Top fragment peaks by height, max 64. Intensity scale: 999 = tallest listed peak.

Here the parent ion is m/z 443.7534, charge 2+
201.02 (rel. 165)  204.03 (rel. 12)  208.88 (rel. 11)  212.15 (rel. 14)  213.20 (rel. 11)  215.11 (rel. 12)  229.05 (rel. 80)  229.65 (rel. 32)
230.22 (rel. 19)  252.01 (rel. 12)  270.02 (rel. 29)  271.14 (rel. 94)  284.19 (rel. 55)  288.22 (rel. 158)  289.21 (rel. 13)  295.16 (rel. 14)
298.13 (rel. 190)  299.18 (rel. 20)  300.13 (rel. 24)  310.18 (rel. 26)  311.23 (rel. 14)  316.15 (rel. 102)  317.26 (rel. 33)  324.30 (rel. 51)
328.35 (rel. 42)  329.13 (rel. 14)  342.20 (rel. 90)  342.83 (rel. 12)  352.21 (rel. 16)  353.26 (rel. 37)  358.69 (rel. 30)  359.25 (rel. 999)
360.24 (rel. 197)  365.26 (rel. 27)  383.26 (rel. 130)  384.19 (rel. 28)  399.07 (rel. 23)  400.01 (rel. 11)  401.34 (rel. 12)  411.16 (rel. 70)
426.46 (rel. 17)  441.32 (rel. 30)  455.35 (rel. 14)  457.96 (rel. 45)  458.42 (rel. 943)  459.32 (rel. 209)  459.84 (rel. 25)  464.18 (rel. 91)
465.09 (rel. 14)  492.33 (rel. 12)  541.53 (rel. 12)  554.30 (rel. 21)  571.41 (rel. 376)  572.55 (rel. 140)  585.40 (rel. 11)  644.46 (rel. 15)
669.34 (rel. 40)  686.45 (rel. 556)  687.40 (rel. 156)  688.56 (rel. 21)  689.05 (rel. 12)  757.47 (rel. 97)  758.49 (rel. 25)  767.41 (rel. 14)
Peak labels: [(288.22, "y2 +LR"), (359.25, "y3 +A"), (458.42, "y4 +V"), (229.65, "y4²⁺"), (571.41, "y5 +L"), (686.45, "y6 +D"), (757.47, "y7 +A"), (201.02, "b2 +EA"), (316.15, "b3 +D"), (271.14, "y2-NH3"), (342.20, "y3-NH3"), (441.32, "y4-NH3"), (554.30, "y5-NH3"), (669.34, "y6-NH3"), (298.13, "b3-H2O"), (411.16, "b4-H2O"), (360.24, "y3 isotope"), (459.32, "y4 isotope"), (572.55, "y5 isotope"), (687.40, "y6 isotope"), (758.49, "y7 isotope")]
Candidate peptides:
  EADLVALR, 99%
PTMs: none; Chemical formula: C38H67N11O13; Explained intensity: 81%; Backbone bonds with an ion: 6 of 7; Taxon: Arabidopsis thaliana

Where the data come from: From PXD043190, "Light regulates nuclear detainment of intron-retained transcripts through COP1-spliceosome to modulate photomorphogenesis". The analysed material came from Arabidopsis thaliana. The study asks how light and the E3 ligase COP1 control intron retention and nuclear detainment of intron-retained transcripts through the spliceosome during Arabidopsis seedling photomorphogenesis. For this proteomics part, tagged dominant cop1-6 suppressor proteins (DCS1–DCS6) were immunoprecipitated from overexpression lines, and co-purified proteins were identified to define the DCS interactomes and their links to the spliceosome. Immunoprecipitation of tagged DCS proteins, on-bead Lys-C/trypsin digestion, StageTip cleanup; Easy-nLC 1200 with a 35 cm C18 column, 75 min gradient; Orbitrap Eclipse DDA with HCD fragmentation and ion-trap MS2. Experimental condition: genotype: DCS6 overexpression (YFP tag); treatment: immunoprecipitation bait DCS6 (YFP tag). Protease for the digest: trypsin. Tandem mass spectra were obtained by HCD. The fragment scans are low resolution (about ±0.5 m/z).